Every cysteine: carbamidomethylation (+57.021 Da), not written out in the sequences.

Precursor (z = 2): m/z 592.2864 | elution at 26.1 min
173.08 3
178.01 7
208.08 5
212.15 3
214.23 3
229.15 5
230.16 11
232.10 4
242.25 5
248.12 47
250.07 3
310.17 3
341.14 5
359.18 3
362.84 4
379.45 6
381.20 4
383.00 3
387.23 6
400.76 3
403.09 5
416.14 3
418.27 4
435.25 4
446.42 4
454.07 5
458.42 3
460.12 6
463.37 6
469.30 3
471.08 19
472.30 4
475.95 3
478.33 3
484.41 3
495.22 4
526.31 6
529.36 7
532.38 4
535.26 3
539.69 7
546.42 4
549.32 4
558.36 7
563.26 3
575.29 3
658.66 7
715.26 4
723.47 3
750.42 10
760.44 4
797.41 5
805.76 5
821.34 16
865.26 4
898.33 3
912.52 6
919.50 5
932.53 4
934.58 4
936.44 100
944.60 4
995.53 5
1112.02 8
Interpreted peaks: y2-18 230.16, y2 248.12, a3 359.18, b3 387.23, b4-17 471.08, b6 750.42, y7 797.41, b7 821.34, y8 912.52, b8-17 919.50, b8 936.44
Match: DRDTVYADTK
Probability correct: 99%
Molecular formula: C49H78N14O20
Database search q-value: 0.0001
Species: Leishmania donovani
Stretches of unproven order: D1-R2, T4-Y6, T9-K10

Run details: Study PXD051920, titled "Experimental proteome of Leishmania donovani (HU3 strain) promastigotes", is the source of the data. The sample comes from Leishmania donovani. Experimental condition: strain: HU3; material: promastigote cells; time: mid-logarithmic growth phase; medium: RPMI with 10% fetal bovine serum and hemin. The proteins had been digested by trypsin. The mass spectrometer used for acquisition was LTQ Orbitrap Velos. Low-resolution MS/MS; allow 0.5 m/z on fragment masses.